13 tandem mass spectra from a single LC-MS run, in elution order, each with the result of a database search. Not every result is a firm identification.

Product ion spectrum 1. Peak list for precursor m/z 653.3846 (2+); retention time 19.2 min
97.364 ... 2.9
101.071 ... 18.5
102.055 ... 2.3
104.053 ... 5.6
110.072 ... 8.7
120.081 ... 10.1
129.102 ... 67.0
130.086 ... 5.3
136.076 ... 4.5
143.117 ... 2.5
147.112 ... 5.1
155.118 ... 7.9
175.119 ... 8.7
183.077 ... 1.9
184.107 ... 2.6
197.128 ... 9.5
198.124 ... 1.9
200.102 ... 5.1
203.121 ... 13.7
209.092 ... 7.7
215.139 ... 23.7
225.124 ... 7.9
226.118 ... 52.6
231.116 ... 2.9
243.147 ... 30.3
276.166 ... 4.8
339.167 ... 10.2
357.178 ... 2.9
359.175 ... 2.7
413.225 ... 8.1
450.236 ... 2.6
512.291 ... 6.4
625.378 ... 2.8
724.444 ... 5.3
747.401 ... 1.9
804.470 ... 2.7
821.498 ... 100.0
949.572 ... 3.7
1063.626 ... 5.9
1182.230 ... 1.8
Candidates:
#1 ELNKPVIVHTR (prob. 99%)
Chemical formula: C58H100N18O16 | Precursor mass error: -1.4 ppm | Intensity explained: 51%
Ions assigned:
mz,ion
821.498,y7
243.147,int. NK
215.139,a2
339.167,b3-H2O
197.128,int. PV
175.119,y1
110.072,imm. H
413.225,y3
225.124,b2-H2O
512.291,y4
1063.626,y9
724.444,y6
276.166,y2
357.178,b3
625.378,y5
804.470,y7-NH3
102.055,a1

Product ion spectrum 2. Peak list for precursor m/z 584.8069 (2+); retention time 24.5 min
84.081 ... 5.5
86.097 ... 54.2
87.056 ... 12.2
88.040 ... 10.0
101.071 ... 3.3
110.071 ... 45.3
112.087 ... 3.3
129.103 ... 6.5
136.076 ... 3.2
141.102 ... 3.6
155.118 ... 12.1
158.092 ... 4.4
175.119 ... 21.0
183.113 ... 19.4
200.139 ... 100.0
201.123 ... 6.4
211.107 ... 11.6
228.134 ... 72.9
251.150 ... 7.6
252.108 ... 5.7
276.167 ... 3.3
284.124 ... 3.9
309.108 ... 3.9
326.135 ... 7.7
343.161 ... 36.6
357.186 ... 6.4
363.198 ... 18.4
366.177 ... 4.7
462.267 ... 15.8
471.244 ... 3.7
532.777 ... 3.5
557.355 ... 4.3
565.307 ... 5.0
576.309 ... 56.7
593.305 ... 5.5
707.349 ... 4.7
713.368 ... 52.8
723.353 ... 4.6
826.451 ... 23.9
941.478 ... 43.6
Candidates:
#1 NLDLHNVSTR (prob. 99%)
Chemical formula: C48H81N17O17 | Precursor mass error: -0.3 ppm | Intensity explained: 89%
Ions assigned:
mz,ion
200.139,a2
228.134,b2
576.309,y5
86.097,imm. L/I
713.368,y6
110.071,imm. H
941.478,y8
343.161,b3
826.451,y7
175.119,y1
363.198,y3
462.267,y4
87.056,a1
211.107,b2-NH3
88.040,imm. D
326.135,b3-NH3
251.150,int. LH
357.186,y6++
252.108,int. HN
593.305,b5
565.307,a5
366.177,int. DLH
707.349,b6
158.092,y1-NH3
471.244,y8++
276.167,y2
112.087,imm. R-NH3

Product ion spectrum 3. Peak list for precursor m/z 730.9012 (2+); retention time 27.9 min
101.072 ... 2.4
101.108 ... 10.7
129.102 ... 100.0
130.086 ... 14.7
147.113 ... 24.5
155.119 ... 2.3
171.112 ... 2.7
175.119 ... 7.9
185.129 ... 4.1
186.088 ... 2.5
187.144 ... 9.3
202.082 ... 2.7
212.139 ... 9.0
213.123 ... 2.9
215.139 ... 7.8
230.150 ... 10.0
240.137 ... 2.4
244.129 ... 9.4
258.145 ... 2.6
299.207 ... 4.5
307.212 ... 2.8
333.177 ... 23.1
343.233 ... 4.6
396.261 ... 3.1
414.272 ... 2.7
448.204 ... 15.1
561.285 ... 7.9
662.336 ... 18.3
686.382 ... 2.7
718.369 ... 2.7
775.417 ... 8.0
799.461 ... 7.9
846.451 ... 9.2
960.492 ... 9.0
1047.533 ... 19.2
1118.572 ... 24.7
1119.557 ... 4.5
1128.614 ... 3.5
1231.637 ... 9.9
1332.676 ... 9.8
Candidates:
#1 KTAIKPWLM(+15.99)DNK (prob. 80%)
#2 KTIAKPWLM(+15.99)DNK (prob. 5%)
These differ by one swap of neighbours.
Ions assigned, taking the likeliest candidate:
mz,ion
129.102,y1-H2O
147.113,y1
1047.533,y8
130.086,y1-NH3
101.108,a1
230.150,b2
1231.637,y10
1332.676,y11
244.129,y2-NH3
212.139,b2-H2O
396.261,b4-H2O
213.123,b2-NH3
414.272,b4

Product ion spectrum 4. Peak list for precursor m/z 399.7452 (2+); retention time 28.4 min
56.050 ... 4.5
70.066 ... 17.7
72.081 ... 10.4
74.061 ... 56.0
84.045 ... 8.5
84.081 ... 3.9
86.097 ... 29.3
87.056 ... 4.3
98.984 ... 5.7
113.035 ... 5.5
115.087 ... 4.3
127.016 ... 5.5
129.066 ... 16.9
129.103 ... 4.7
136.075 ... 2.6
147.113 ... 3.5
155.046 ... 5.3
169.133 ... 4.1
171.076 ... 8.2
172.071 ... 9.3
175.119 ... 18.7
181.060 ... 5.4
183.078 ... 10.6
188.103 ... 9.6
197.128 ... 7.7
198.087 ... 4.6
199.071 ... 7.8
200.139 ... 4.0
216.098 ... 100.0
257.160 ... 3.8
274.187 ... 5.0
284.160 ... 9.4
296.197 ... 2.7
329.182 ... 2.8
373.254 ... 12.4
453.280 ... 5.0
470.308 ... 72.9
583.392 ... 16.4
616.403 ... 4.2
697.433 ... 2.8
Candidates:
#1 TNLPVVR (prob. 99%)
Chemical formula: C35H63N11O10 | Precursor mass error: -0.1 ppm | Intensity explained: 76%
Ions assigned:
mz,ion
216.098,b2
470.308,y4
74.061,a1
86.097,imm. L/I
175.119,y1
70.066,imm. P
583.392,y5
373.254,y3
72.081,imm. V
188.103,a2
199.071,b2-NH3
197.128,int. PV
453.280,y4-NH3
274.187,y2
198.087,b2-H2O
87.056,imm. N
169.133,int. PV-CO
257.160,y2-NH3
329.182,b3
697.433,y6
296.197,int. PVV

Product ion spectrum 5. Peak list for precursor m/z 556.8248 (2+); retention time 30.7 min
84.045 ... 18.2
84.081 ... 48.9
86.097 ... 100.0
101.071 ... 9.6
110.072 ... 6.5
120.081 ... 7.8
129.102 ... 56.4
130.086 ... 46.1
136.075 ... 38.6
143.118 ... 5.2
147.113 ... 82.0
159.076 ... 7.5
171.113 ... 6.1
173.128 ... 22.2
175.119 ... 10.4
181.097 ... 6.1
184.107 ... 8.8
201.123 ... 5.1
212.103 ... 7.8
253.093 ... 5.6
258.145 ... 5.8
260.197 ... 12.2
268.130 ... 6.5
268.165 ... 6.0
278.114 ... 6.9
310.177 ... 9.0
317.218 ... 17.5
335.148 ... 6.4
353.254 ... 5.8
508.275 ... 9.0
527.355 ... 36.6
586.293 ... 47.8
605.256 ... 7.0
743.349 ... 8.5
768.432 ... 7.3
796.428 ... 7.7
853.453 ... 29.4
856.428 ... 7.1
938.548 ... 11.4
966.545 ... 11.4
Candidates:
#1 SLNRDPLGLK (prob. 99%)
Chemical formula: C48H85N15O15 | Precursor mass error: +0.1 ppm | Intensity explained: 72%
Ions assigned:
mz,ion
86.097,imm. L/I
147.113,y1
129.102,y1-H2O
84.081,imm. K-NH3
586.293,b5
130.086,y1-NH3
527.355,y5
853.453,b8
173.128,a2
317.218,y3
260.197,y2
966.545,b9
796.428,b7
768.432,a7
171.113,int. LG
268.165,int. PLG
143.118,int. LG-CO
201.123,b2

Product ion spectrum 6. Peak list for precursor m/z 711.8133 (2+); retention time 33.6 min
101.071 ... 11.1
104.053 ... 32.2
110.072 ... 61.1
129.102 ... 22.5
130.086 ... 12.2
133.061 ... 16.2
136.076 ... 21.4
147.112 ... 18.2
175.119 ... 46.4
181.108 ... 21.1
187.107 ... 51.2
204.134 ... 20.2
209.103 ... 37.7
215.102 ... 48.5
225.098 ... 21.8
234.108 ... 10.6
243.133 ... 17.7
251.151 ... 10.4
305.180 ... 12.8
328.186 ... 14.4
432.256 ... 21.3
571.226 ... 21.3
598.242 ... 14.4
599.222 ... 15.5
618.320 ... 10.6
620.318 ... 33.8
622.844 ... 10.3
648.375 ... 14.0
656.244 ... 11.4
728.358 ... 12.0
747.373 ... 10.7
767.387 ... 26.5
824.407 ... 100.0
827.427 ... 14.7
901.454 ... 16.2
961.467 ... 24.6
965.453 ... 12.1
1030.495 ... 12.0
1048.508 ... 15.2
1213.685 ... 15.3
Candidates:
#1 AGMDSHGFGMASVR (prob. 99%)
Chemical formula: C58H91N19O19S2 | Precursor mass error: -4.2 ppm | Intensity explained: 55%
Ions assigned:
mz,ion
824.407,y8
110.072,imm. H
187.107,int. SV
175.119,y1
620.318,y6
104.053,imm. M
767.387,y7
961.467,y9
225.098,int. SH
571.226,a6
432.256,y4
599.222,b6
1048.508,y10
1030.495,y10-H2O
656.244,b7
101.071,a2

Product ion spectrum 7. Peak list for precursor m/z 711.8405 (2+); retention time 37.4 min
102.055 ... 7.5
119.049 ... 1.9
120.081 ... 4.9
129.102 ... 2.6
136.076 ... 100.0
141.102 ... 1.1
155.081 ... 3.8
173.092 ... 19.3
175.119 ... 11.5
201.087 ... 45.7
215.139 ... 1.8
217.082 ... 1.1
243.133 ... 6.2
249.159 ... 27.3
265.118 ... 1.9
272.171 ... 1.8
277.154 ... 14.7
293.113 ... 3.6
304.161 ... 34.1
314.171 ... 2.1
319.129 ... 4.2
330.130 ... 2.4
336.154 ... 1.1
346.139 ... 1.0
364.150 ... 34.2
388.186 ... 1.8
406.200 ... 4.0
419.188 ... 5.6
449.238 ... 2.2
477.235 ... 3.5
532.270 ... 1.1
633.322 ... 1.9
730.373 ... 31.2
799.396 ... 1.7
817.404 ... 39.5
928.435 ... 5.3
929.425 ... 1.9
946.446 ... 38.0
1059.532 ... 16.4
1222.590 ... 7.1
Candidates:
#1 AEYLESPTIDER (prob. 99%)
Chemical formula: C61H95N15O24 | Precursor mass error: -0.7 ppm | Intensity explained: 95%
Ions assigned:
mz,ion
136.076,imm. Y
201.087,b2
817.404,y7
946.446,y8
364.150,b3
304.161,y2
730.373,y6
249.159,int. YL-CO
173.092,a2
1059.532,y9
277.154,int. YL
175.119,y1
102.055,imm. E
1222.590,y10
243.133,int. LE
419.188,y3
928.435,y8-H2O
406.200,int. EYL
293.113,int. EY
477.235,b4
449.238,a4
265.118,int. EY-CO
929.425,y8-NH3
633.322,y5
215.139,int. TI
388.186,int. EYL-H2O
799.396,y7-H2O
217.082,int. ES
532.270,y4
336.154,a3
346.139,b3-H2O

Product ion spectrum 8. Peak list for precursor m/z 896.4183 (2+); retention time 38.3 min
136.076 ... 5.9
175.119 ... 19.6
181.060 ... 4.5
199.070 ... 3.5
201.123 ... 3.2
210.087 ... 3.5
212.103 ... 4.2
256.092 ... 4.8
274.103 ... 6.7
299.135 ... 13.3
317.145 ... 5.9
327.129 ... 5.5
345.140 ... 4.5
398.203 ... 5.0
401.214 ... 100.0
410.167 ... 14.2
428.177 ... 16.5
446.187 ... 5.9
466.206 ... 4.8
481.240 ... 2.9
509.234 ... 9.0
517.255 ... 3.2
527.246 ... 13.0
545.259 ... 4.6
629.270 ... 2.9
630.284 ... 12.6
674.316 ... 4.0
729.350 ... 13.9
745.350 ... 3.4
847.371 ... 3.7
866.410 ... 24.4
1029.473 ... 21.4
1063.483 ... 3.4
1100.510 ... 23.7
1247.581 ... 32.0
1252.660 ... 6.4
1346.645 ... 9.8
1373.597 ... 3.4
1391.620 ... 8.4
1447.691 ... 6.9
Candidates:
#1 ESGATVFAYHVNDPER (prob. 99%)
Chemical formula: C78H114N22O27 | Precursor mass error: -0.2 ppm | Intensity explained: 84%
Ions assigned:
mz,ion
401.214,y3
1247.581,y10
866.410,y7
1100.510,y9
1029.473,y8
175.119,y1
428.177,b5-H2O
729.350,y6
527.246,b6-H2O
630.284,y5
1346.645,y11
1391.620,b13
1447.691,y12
274.103,b3
446.187,b5
317.145,a4
136.076,imm. Y
327.129,b4-H2O
256.092,b3-H2O
466.206,int. HVND
545.259,b6
345.140,b4
674.316,b7-H2O
199.070,b2-H2O
1063.483,b10
745.350,b8-H2O
201.123,int. TV
481.240,int. VFAY

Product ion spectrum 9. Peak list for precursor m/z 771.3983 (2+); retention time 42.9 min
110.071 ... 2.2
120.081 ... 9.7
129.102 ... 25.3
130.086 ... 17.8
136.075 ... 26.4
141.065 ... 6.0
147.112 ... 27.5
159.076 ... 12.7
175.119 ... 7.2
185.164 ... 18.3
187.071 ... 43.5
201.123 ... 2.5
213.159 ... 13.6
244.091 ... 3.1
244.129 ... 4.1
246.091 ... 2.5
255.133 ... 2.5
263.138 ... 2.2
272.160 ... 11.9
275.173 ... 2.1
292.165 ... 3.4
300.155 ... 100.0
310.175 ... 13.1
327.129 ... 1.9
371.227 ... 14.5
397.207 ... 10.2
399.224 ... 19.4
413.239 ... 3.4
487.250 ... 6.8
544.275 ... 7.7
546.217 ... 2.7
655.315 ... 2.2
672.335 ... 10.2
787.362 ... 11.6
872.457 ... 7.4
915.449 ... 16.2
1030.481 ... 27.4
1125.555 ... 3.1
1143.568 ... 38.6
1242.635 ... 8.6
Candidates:
#1 GELVLDKDQFSYK (prob. 99%)
Chemical formula: C70H108N16O23 | Precursor mass error: +3.1 ppm | Intensity explained: 91%
Ions assigned:
mz,ion
300.155,b3
187.071,b2
1143.568,y9
147.112,y1
1030.481,y8
136.075,imm. Y
129.102,y1-H2O
399.224,b4
185.164,int. LV-CO
130.086,y1-NH3
915.449,y7
371.227,a4
213.159,int. LV
310.175,y2
159.076,a2
272.160,a3
787.362,y6
397.207,y3
672.335,y5
120.081,imm. F
1242.635,y10
544.275,y4
244.129,int. DK
292.165,y2-H2O
244.091,int. DQ
1125.555,y9-H2O

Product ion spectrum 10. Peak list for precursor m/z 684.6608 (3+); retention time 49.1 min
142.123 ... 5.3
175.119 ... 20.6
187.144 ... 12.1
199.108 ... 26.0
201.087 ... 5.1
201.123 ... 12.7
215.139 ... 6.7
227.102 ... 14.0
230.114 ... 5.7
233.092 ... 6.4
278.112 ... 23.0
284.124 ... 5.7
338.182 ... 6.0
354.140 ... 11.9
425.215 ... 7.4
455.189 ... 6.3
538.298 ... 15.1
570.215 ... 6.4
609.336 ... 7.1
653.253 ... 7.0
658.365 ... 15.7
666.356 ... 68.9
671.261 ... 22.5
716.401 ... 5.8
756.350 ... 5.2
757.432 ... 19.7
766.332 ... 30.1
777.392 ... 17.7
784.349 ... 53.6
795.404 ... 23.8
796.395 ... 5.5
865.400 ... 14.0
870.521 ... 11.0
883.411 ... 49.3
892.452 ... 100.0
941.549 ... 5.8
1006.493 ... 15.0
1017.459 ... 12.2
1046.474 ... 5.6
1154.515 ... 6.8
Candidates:
#1 SEHTDTLVYNPEGALSYR (prob. 99%)
Chemical formula: C89H134N24O32 | Precursor mass error: +0.5 ppm | Intensity explained: 85%
Ions assigned:
mz,ion
892.452,y8
666.356,y6
784.349,b7
883.411,b8
766.332,b7-H2O
199.108,int. PE-CO
795.404,y7
278.112,int. YN
671.261,b6
175.119,y1
777.392,y7-H2O
538.298,y4
1006.493,y9
227.102,int. PE
865.400,b8-H2O
201.123,int. LS
187.144,int. TL-CO
354.140,b3
425.215,y3
609.336,y5
653.253,b6-H2O
215.139,int. TL
570.215,b5
455.189,b4
338.182,y2
284.124,int. PEG
1046.474,b9
756.350,a7

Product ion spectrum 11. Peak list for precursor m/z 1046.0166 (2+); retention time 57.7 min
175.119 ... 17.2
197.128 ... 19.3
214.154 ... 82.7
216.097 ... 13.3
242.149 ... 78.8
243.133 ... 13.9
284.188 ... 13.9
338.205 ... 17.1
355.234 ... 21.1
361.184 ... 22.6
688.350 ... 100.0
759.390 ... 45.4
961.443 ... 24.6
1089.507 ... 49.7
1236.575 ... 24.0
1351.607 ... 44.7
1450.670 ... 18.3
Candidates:
#1 QIIANTVDFGASDAPLSDEK (prob. 90%)
Chemical formula: C90H143N23O34 | Precursor mass error: +0.9 ppm | Intensity explained: 86%
Ions assigned:
mz,ion
688.350,y6
214.154,a2
242.149,b2
1089.507,y11
759.390,y7
1351.607,y13
961.443,y9
1236.575,y12
355.234,b3
1450.670,y14
338.205,b3-NH3
216.097,int. NT

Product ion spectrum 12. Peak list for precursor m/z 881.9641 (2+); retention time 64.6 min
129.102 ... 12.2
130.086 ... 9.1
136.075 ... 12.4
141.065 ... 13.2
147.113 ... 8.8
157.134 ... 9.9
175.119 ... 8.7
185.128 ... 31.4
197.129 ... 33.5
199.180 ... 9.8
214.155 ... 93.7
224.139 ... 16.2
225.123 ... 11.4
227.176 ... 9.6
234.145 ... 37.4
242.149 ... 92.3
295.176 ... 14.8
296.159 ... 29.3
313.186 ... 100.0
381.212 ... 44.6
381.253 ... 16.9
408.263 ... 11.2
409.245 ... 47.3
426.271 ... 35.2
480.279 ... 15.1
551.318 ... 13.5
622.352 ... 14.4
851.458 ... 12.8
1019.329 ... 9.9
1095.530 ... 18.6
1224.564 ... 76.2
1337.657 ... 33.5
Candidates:
#1 QLALIEDETQAAVFSK (prob. 99%)
Chemical formula: C78H127N19O27 | Precursor mass error: -0.7 ppm | Intensity explained: 90%
Ions assigned:
mz,ion
313.186,b3
214.155,a2
242.149,b2
1224.564,y11
409.245,b4-NH3
381.212,y3
234.145,y2
426.271,b4
1337.657,y12
185.128,int. LA
296.159,b3-NH3
1095.530,y10
224.139,b2-H2O
480.279,y4
295.176,b3-H2O
622.352,y6
551.318,y5
851.458,y8
129.102,y1-H2O
225.123,b2-NH3
408.263,b4-H2O
157.134,int. LA-CO
199.180,int. LI-CO
227.176,int. LI
130.086,y1-NH3
147.113,y1

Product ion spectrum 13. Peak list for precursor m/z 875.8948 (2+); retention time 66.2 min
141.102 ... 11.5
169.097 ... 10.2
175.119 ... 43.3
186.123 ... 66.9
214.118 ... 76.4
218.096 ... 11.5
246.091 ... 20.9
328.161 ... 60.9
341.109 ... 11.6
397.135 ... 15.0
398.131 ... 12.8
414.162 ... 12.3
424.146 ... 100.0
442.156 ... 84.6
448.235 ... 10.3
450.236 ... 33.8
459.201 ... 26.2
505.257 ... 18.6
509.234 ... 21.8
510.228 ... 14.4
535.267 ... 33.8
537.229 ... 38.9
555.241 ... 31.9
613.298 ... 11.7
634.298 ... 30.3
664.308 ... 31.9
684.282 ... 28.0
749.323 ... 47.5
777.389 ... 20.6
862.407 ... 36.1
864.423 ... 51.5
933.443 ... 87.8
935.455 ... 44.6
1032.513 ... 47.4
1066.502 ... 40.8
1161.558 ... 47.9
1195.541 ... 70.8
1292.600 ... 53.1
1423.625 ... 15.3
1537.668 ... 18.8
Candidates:
#1 NVNMMEVAIDEAC(+57.02)VR (prob. 90%)
Chemical formula: C70H119N21O25S3 | Precursor mass error: -5.6 ppm | Intensity explained: 49%
Ions assigned:
mz,ion
933.443,y8
214.118,b2
186.123,a2
328.161,b3
1292.600,y11
1161.558,y10
749.323,y6
1032.513,y9
175.119,y1
862.407,y7
634.298,y5
459.201,b4
246.091,int. NM
1537.668,y13
505.257,y4
1423.625,y12
218.096,int. NM-CO

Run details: Sample from Escherichia coli. The study compares the proteome and transcriptome of Escherichia coli grown at 37°C and at febrile 42°C to explain why motility drops at high temperature. Proteomes were measured by data-independent acquisition, with a project-specific spectral library built from a pooled peptide sample split into high-pH fractions. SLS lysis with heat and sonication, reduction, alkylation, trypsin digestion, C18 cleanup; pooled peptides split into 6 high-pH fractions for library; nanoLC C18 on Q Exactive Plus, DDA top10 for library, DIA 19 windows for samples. The sample: run type: fraction series; material: cells; pool: peptides of all growth temperatures (37°C and 42°C); extract: high pH reversed-phase peptide fraction. Proteins were digested with trypsin.